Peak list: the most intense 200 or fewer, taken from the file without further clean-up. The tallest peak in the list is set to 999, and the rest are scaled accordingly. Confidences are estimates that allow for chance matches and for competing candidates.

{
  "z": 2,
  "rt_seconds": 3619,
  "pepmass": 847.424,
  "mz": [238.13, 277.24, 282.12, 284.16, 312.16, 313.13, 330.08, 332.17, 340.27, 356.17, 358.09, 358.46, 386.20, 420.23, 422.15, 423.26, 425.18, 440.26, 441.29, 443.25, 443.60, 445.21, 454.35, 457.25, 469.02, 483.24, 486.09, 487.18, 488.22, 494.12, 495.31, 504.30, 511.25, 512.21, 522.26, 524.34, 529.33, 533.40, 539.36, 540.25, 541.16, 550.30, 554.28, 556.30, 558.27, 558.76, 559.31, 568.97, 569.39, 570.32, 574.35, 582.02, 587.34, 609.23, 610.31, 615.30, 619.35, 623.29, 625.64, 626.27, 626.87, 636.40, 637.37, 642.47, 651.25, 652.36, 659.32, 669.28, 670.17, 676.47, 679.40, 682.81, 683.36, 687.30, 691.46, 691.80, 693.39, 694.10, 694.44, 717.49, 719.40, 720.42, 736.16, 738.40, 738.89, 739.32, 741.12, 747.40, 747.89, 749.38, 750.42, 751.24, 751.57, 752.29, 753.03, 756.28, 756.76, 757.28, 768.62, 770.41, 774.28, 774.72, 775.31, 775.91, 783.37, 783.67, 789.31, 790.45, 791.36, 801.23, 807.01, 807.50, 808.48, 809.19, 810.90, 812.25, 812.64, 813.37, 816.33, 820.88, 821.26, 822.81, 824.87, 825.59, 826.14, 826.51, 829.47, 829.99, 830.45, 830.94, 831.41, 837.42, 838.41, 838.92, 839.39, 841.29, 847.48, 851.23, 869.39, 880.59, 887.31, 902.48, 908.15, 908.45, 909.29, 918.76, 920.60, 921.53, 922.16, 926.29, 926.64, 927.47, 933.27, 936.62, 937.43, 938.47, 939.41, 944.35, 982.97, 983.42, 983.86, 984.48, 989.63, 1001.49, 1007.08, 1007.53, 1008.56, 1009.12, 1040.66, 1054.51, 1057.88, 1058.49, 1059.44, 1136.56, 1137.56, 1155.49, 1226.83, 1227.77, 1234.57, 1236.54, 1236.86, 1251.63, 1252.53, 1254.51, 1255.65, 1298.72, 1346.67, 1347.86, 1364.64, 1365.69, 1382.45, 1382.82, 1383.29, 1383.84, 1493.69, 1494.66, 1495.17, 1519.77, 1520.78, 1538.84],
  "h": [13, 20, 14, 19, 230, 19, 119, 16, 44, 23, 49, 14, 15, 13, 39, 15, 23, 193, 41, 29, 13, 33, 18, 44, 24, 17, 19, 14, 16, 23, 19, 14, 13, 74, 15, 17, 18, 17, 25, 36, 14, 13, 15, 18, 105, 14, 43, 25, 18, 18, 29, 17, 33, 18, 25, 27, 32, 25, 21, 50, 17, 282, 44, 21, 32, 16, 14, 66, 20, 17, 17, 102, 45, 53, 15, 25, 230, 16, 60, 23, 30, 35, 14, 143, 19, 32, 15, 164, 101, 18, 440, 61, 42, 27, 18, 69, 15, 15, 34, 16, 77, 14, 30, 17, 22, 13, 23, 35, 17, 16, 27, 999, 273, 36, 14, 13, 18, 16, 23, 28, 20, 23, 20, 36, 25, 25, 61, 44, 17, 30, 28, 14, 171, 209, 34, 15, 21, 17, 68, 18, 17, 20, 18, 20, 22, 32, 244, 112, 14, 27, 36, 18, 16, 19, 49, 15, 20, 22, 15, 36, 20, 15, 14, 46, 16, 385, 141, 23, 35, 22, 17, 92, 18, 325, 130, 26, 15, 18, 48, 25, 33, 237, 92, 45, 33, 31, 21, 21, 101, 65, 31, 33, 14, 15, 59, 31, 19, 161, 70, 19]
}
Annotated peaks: y3 +QHR at 440.26, y4 +V at 539.36, y5 +P at 636.40, y6 +G at 693.39, y7 +G at 750.42, y8 +G at 807.50, y9 +L at 920.60, y10 +S at 1007.53, y11 +E at 1136.56, y12 +D at 1251.63, y13(2+) +L at 682.81, y14 +E at 1493.69, y14(2+) at 747.40, b3 +TVE at 330.08, b4 +L at 443.25, b5 +D at 558.27, b6 +E at 687.30, b7 +S at 774.28, b10 +LGG at 1001.49, b11 +G at 1058.49, b12 +P at 1155.49, b14 +VQ at 1382.82, b15 +H at 1519.77, y5-NH3 at 619.35, y12-NH3 at 1234.57, y13-H2O at 1346.67, y14-H2O(2+) at 738.40, b4-H2O at 425.18, b5-H2O at 540.25, b6-H2O at 669.28, b7-H2O at 756.28, b8-H2O at 869.39, b10-H2O at 983.42, b13-H2O at 1236.54, y2 or b3-H2O at 312.16, y13 or b14-H2O at 1364.64, precursor-H2O(2+) at 838.41, y3 iso1 at 441.29, b5-H2O iso1 at 541.16, y5 iso1 at 637.37, b6-H2O iso1 at 670.17, y7 iso1 at 751.24, y8 iso1 at 808.48, y9 iso1 at 921.53, y10 iso1 at 1008.56, b11 iso1 at 1059.44, y12 iso1 at 1252.53, y14 iso1 at 1494.66, b15 iso1 at 1520.78
Ranking:
1. TVELDESLGGGPVQHR, 99%
Calculated monoisotopic mass: 1692.8431 Da
Share of listed intensity explained: 62%
Bond coverage: 14 of 15
Protein: HP domain-containing protein (AB1Y20_017897, A0AB34JQ23)
Species: Prymnesium parvum
Stretches of unproven order: T1-V2

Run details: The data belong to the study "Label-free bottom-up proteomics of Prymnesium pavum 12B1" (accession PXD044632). Sample species: Prymnesium parvum. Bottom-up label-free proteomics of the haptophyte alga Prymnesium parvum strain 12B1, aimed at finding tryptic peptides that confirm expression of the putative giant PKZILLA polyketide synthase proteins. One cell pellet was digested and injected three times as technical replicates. The sample: strain: 12B1; material: lyophilized cell pellet; extract: tryptic peptides (urea/SDS lysate). Protease: trypsin. Setup: Orbitrap Fusion, CID. Expect fragment mass errors of up to 0.5 m/z.